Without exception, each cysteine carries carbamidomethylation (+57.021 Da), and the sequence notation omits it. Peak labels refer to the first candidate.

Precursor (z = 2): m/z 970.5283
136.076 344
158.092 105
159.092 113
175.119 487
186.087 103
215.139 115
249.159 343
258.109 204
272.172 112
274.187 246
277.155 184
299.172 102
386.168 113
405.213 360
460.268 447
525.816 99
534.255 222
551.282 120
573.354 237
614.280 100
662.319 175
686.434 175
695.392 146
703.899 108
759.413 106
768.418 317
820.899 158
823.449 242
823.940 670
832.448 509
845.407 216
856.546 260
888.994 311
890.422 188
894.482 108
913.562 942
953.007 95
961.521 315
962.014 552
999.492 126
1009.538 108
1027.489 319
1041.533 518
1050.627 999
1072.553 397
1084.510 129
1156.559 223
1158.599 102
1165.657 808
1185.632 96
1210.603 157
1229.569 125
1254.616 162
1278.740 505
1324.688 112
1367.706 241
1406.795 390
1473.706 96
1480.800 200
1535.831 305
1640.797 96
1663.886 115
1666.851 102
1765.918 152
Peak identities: imm(Y) 136.076, y1-17 158.092, imm(W) 159.092, y1 175.119, a2 249.159, int QE 258.109, y2 274.187, b2 277.155, int QEQ 386.168, b3 405.213, y3 460.268, y9^2 525.816, b4 534.255, y4 573.354, b5 662.319, y5 686.434, y12-17^2 695.392, y12^2 703.899, y13-18^2 759.413, y13^2 768.418, y14-18^2 823.449, y14-17^2 823.940, y14^2 832.448, y7 856.546, y15^2 888.994, b7 890.422, y8 913.562, parent-18^2 961.521, parent-17^2 962.014, a8 999.492, b8 1027.489, y9 1050.627, b9 1084.510, y10 1165.657, b11 1254.616, y11 1278.740, b12 1367.706, y12 1406.795, b13 1480.800, y13 1535.831, y14 1663.886, b14 1666.851, b15 1765.918
Interpretation: YLQEQLDHGGLLLWVR (high, 90%)
Modifications: none
Molecular formula: C90H138N24O24
Monoisotopic mass: 1939.0316 Da
Mass error: +5.4 ppm
Intensity explained: 80%
Cleavages seen: 14 of 15
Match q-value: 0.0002
Neutral mass: 1939.042 Da
Residues whose order the peaks leave open: G10-L11
Probably co-isolated: NKLEGPEIDDVILGCVDPVGEAGGDIAR/3 at m/z 970.15, with y9 845.407, y11 1041.533, y12 1156.559, b11 1210.603

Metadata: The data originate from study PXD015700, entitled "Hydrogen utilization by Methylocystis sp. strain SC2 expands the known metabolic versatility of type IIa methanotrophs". The sample was sourced from Methylocystis hydrogenophila. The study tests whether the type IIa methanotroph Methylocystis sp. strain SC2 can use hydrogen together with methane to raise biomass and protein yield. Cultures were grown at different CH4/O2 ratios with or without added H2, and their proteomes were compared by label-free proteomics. Sample conditions: strain: SC2; material: cells. Digestion was done with trypsin. MS/MS acquired on Q Exactive.